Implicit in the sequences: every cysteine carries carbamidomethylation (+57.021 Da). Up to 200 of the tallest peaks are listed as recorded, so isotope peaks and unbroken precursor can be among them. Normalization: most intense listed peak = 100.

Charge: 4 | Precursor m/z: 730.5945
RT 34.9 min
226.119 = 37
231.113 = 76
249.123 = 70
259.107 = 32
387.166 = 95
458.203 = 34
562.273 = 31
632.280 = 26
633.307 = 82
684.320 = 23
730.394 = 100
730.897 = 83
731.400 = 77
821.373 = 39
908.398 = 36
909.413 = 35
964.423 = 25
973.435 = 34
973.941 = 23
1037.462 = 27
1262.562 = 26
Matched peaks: y4 (562.273); y5 (633.307); y7 (821.373); y8 (908.398); y9 (1037.462); y11 (1262.562); y17^2 (973.435); y17-H2O^2 (964.423); b2-H2O (259.107); b3-H2O (387.166); b4-H2O (458.203); a2 (249.123); internal-PQ (226.119); internal-PEDKVD (684.320); y17^2+i (973.941)
Proposed sequence: EFQAQELKPEDKVDPQESGMASNWR
Estimated probability: 0.90
Calculated monoisotopic mass: 2918.3505 Da; Bond coverage: 7 of 24; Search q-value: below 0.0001; From protein: Uncharacterized protein (CCNA_02565, A0A0H3CAU9); Taxon: Caulobacter vibrioides; Neutral mass: 2918.349 Da

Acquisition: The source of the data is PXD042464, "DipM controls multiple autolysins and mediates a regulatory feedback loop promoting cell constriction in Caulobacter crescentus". The biological material was derived from Caulobacter vibrioides. Sample details: strain: NA1000 derivative; material: cells; extract: anti-FLAG co-immunoprecipitation after formaldehyde crosslinking. Protein cleavage by trypsin. For these measurements the instrument was Q Exactive Plus and fragmentation was done by HCD.